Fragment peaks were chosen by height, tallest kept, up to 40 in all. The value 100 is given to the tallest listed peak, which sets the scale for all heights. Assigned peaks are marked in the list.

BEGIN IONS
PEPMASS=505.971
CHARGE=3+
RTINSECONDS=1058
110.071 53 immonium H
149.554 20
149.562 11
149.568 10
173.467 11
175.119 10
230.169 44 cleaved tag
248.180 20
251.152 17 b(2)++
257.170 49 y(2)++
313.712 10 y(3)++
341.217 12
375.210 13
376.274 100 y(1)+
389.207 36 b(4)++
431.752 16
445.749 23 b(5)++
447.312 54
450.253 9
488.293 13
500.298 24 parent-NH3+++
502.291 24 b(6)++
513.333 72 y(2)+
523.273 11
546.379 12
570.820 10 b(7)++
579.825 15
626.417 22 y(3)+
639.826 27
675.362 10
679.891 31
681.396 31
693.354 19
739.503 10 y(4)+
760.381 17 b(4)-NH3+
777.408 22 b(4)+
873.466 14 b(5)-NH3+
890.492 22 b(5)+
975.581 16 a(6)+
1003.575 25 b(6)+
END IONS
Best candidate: (tmt)-RDFELLHK(tmt) - 0.99
Modified residues: a TMT 6/10/11-plex tag on the N-terminus and a TMT 6/10/11-plex tag on K8
Elemental formula: C64[13C]8H116N16[15N]2O17
Intensity explained: 63%
Cleavages seen: 5 of 7
Species: Chaetomium thermophilum
Observed mass: 1514.891 Da
Stretches of unproven order: R1-D2, F3-E4

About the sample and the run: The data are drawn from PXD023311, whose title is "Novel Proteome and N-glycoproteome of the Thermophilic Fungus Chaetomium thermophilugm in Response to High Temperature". The sample comes from Thermochaetoides thermophila. Sample details: strain: CGMCC 3.17990; material: mycelium; medium: CCM medium; time: 3 days growth; temperature: 30, 50 and 55 °C mixed in one TMT set; fraction: 10. The proteins had been digested by trypsin. Spectra were acquired by HCD fragmentation; the instrument was Q Exactive Plus.